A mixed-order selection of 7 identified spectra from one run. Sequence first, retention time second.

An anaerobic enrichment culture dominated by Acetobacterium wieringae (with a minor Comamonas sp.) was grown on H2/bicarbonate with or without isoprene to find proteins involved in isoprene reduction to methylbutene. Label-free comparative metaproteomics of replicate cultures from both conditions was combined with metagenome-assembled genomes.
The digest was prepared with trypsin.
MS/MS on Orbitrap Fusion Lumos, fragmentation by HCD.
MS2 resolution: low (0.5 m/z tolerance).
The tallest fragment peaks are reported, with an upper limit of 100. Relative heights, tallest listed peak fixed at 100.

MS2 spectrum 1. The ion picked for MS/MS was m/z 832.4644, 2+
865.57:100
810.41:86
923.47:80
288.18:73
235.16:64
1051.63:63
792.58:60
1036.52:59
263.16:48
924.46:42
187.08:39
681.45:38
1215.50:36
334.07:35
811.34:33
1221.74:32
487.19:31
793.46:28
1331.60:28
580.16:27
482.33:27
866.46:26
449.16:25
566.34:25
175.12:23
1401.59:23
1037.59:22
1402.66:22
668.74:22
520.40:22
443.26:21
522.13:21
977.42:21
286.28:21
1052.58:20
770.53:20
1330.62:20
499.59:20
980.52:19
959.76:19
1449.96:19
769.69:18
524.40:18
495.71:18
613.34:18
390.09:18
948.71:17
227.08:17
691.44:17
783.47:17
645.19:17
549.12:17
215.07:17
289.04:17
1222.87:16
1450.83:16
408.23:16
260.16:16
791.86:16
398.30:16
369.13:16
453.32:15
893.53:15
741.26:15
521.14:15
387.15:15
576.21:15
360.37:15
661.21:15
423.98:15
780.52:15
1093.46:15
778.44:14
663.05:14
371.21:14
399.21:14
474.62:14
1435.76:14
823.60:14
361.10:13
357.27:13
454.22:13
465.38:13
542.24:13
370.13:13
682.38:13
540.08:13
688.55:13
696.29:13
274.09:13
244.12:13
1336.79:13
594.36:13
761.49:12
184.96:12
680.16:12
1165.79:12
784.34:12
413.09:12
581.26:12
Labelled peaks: {"y1": 175.12, "a2": 187.08, "b2": 215.07, "y2": 274.09, "y3": 387.15, "b4": 443.26, "b5-H2O": 482.33, "y4": 524.40, "b6": 613.34, "parent-H2O^2": 823.60, "y7": 865.57, "y7 isotope": 866.46, "y8": 980.52, "y9": 1051.63, "y9 isotope": 1052.58, "y11": 1221.74, "y11 isotope": 1222.87, "y12": 1336.79, "y13": 1449.96, "y13 isotope": 1450.83}
Likeliest peptide: TIIDGIADPLMHLVR, 0.99
Elution time: 41.3 minutes

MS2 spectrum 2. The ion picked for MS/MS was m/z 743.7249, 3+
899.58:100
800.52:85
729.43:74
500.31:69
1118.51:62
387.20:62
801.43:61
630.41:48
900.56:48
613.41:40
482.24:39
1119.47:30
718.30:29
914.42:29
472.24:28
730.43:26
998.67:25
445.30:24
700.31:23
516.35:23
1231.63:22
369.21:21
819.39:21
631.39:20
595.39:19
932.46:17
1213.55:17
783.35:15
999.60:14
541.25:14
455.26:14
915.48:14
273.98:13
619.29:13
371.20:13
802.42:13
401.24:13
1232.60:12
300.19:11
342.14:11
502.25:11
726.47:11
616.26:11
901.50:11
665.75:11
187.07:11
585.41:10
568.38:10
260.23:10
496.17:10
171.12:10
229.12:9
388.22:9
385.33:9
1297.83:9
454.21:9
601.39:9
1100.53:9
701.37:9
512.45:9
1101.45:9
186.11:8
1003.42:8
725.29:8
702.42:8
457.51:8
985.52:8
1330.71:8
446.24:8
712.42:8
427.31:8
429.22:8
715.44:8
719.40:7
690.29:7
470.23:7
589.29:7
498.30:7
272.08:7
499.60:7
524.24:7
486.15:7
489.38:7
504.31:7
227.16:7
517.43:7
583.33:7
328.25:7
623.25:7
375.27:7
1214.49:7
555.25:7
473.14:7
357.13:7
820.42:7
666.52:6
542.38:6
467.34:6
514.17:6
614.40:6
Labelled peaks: {"y2": 260.23, "b4-H2O": 357.13, "b4": 375.27, "y4-H2O": 427.31, "y4": 445.30, "y4 isotope": 446.24, "b5-H2O": 486.15, "y5-H2O": 498.30, "b5": 504.31, "y5": 516.35, "y5 isotope": 517.43, "y6-NH3 or y12^2": 613.41, "b12^2": 616.26, "b6": 619.29, "y6": 630.41, "y6 isotope": 631.39, "a7": 690.29, "b7-H2O": 700.31, "b7-H2O isotope": 701.37, "y7-NH3": 712.42, "b14^2": 715.44, "b7": 718.30, "b7 isotope": 719.40, "y7": 729.43, "y7 isotope": 730.43, "y8": 800.52, "b8": 819.39, "b8 isotope": 820.42, "y9": 899.58, "y9 isotope": 900.56, "b9-H2O": 914.42, "b9-H2O isotope": 915.48, "b9": 932.46, "y10": 998.67, "y10 isotope": 999.60, "b10": 1003.42, "b11-H2O": 1100.53, "b11": 1118.51, "b11 isotope": 1119.47, "b12": 1231.63, "b12 isotope": 1232.60, "y13": 1297.83, "b13": 1330.71}
Likeliest peptide: SGETEDVTIADLVVAVNAGQIK, 0.99
Elution time: 43.0 minutes

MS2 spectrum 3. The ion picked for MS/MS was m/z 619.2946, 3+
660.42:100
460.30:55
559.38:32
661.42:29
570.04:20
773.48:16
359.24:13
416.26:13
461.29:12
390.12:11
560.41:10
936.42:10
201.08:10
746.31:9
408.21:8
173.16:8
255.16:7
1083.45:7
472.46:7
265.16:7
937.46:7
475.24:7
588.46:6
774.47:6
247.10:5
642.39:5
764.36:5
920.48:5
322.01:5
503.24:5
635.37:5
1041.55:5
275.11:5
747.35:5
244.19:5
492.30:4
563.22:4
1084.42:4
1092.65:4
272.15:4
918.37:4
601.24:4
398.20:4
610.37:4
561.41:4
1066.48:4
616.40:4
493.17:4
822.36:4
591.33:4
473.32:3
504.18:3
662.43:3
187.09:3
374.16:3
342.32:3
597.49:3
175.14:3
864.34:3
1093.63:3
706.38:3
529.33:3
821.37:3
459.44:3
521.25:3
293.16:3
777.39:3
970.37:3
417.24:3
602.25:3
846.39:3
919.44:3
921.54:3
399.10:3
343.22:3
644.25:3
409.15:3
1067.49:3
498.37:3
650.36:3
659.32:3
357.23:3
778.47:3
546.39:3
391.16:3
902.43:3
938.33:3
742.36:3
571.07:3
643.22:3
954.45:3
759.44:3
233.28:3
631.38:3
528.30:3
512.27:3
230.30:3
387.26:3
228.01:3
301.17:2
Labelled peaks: {"y1": 175.14, "a2": 265.16, "y2": 272.15, "b2-H2O": 275.11, "b2": 293.16, "y3": 359.24, "b3-H2O": 390.12, "b3-H2O isotope": 391.16, "b3": 408.21, "b3 isotope": 409.15, "y4": 460.30, "y4 isotope": 461.29, "b4-H2O": 503.24, "b4": 521.25, "y5": 559.38, "y5 isotope": 560.41, "b5": 635.37, "y6-H2O": 642.39, "y6-H2O isotope": 643.22, "y6": 660.42, "y6 isotope": 661.42, "b6-H2O": 746.31, "b6": 764.36, "y7": 773.48, "y7 isotope": 774.47, "b7": 821.37, "y8": 920.48, "y8 isotope": 921.54, "b8": 936.42, "b8 isotope": 937.46, "b9": 1083.45, "b9 isotope": 1084.42, "y10": 1092.65, "y10 isotope": 1093.63}
Likeliest peptide: EYDINEGDFITVTSPR, 0.99
Elution time: 35.8 minutes

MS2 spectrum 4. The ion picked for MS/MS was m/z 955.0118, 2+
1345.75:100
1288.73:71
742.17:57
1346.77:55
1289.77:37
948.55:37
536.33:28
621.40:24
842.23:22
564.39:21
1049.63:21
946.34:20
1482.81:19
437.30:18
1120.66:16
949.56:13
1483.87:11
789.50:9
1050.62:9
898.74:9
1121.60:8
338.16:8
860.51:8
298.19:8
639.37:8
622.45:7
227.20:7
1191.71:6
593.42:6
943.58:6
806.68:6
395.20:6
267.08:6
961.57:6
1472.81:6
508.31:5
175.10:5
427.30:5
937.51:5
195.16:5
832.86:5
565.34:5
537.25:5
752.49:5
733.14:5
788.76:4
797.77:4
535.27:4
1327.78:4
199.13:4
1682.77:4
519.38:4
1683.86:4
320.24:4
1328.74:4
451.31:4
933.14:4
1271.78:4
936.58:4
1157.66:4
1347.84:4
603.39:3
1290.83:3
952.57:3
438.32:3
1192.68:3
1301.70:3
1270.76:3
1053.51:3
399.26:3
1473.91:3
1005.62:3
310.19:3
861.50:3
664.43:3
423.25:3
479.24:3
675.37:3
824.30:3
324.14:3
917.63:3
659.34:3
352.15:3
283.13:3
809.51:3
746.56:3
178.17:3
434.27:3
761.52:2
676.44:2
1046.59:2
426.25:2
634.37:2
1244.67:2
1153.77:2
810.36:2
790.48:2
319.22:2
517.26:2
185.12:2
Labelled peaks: {"y1": 175.10, "a2": 199.13, "b2": 227.20, "b3": 298.19, "a4": 399.26, "b4": 427.30, "y3": 437.30, "y3 isotope": 438.32, "y4-NH3": 535.27, "a5": 536.33, "b5": 564.39, "b5 isotope": 565.34, "a6": 593.42, "b6-H2O": 603.39, "b6": 621.40, "b6 isotope": 622.45, "y5": 639.37, "y14^2": 742.17, "y6": 752.49, "a8": 761.52, "b8": 789.50, "b8 isotope": 790.48, "y16^2": 842.23, "b9": 860.51, "b9 isotope": 861.50, "y17^2": 898.74, "b10-H2O": 943.58, "parent-H2O^2": 946.34, "y8": 948.55, "y8 isotope": 949.56, "b10": 961.57, "y9": 1049.63, "y9 isotope": 1050.62, "y10": 1120.66, "y10 isotope": 1121.60, "b12": 1157.66, "y11": 1191.71, "y11 isotope": 1192.68, "y12-NH3": 1271.78, "y12": 1288.73, "y12 isotope": 1289.77, "y13-H2O": 1327.78, "y13": 1345.75, "y13 isotope": 1346.77, "b15": 1472.81, "b15 isotope": 1473.91, "y14": 1482.81, "y14 isotope": 1483.87}
Likeliest peptide: IIAEHGPAATPVLSDYVR, 0.99
Elution time: 33.2 minutes

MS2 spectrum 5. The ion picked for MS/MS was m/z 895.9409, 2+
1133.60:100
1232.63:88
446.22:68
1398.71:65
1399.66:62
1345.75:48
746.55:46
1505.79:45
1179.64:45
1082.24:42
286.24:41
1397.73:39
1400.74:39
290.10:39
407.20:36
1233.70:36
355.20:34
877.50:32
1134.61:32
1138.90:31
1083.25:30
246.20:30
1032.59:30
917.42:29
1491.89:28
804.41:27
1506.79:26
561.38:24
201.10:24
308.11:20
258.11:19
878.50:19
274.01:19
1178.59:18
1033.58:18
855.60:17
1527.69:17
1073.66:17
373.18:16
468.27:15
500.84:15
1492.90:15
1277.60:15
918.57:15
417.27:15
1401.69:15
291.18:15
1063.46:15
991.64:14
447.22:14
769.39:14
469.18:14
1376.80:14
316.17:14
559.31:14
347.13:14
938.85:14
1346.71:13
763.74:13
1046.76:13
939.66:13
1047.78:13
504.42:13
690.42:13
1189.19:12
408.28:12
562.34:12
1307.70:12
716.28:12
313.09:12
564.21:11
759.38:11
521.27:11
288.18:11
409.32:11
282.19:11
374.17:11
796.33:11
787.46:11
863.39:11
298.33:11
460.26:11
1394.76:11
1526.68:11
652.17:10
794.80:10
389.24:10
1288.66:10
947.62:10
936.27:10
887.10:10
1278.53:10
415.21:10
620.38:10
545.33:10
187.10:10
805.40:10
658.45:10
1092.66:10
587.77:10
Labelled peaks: {"y2": 246.20, "b2": 286.24, "y4": 417.27, "b3": 446.22, "b3 isotope": 447.22, "y5": 504.42, "b4": 559.31, "y6": 561.38, "y6 isotope": 562.34, "b5": 658.45, "y7": 690.42, "b6": 759.38, "y8": 804.41, "y8 isotope": 805.40, "parent-H2O^2": 887.10, "y9": 917.42, "y9 isotope": 918.57, "y10": 1032.59, "y10 isotope": 1033.58, "y11": 1133.60, "y11 isotope": 1134.61, "y12": 1232.63, "y12 isotope": 1233.70, "y13": 1345.75, "y13 isotope": 1346.71, "y14": 1505.79, "y14 isotope": 1506.79, "b14-H2O": 1527.69}
Likeliest peptide: VWC(+57.02)IVTDLNEGSGNVK, 0.99
Elution time: 36.3 minutes

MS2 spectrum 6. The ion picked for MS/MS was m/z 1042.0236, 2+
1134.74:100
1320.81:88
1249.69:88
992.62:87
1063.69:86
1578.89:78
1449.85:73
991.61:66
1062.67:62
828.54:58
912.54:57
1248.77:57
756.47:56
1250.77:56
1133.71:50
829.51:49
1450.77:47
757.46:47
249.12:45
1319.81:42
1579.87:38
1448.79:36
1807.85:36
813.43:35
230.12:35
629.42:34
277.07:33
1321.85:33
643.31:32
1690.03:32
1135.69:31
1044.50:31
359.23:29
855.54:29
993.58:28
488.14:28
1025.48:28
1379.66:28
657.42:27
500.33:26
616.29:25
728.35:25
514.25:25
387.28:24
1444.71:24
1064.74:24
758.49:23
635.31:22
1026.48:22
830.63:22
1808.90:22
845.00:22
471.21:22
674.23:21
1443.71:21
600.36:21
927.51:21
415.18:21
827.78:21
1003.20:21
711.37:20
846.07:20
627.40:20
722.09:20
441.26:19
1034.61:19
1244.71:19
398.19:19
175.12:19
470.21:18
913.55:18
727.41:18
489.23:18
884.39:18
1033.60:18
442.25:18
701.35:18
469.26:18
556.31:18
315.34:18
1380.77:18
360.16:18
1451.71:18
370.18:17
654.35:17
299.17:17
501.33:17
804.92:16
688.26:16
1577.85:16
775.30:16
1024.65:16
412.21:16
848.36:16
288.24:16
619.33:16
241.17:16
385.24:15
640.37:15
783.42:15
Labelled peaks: {"y1": 175.12, "a2": 249.12, "b2": 277.07, "y2": 288.24, "y3": 387.28, "y4": 500.33, "y5": 629.42, "b5": 635.31, "y7": 828.54, "y8": 991.61, "y9": 1062.67, "y10": 1133.71, "y11": 1248.77, "y12": 1319.81, "y13": 1448.79, "y14": 1577.85}
Likeliest peptide: YITQEEADAAYAQELVIR, 0.99
Elution time: 36.8 minutes

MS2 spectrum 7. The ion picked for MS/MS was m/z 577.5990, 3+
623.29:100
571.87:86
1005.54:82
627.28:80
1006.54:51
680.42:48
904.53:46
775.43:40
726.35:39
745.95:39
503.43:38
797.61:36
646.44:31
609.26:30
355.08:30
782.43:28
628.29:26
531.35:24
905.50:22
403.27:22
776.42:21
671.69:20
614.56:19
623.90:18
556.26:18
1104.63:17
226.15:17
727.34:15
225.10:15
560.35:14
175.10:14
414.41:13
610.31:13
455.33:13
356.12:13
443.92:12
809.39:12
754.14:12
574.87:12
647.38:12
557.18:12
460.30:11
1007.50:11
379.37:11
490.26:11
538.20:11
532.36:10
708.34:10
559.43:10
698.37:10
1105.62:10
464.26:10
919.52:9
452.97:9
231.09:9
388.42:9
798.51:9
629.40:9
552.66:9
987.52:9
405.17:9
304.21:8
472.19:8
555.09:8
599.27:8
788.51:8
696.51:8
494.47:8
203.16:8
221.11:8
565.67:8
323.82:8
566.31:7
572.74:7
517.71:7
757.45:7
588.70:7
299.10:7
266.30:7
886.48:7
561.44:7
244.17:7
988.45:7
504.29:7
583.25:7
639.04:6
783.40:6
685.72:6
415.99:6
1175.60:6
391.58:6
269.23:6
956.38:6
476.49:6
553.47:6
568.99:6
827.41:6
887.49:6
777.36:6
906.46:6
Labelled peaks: {"y1": 175.10, "b2": 225.10, "y4^2": 266.30, "y2": 304.21, "y5^2": 323.82, "y6^2": 388.42, "y3": 403.27, "b8-H2O^2": 405.17, "b8^2": 414.41, "y7-H2O^2 or b12^3": 443.92, "y7^2": 452.97, "b4": 455.33, "y8^2": 503.43, "y4": 531.35, "y4 isotope": 532.36, "b5-H2O": 538.20, "b5": 556.26, "parent-H2O^3": 571.87, "a6": 599.27, "b6-H2O": 609.26, "b6-H2O isotope": 610.31, "b6": 627.28, "b6 isotope": 628.29, "y11^2": 639.04, "y5": 646.44, "y5 isotope": 647.38, "y12^2": 696.51, "b7-H2O": 708.34, "b7": 726.35, "b7 isotope": 727.34, "y13^2": 754.14, "y6-H2O": 757.45, "y6": 775.43, "y6 isotope": 776.42, "y14-H2O^2": 788.51, "y14^2": 797.61, "b8-H2O": 809.39, "b8": 827.41, "y7-H2O": 886.48, "y7": 904.53, "y7 isotope": 905.50, "b9": 956.38, "y8-H2O": 987.52, "y8": 1005.54, "y8 isotope": 1006.54, "y9": 1104.63, "y9 isotope": 1105.62, "y10": 1175.60}
Likeliest peptide: HSDDTAVTEEDKVER, 0.99
Elution time: 22.8 minutes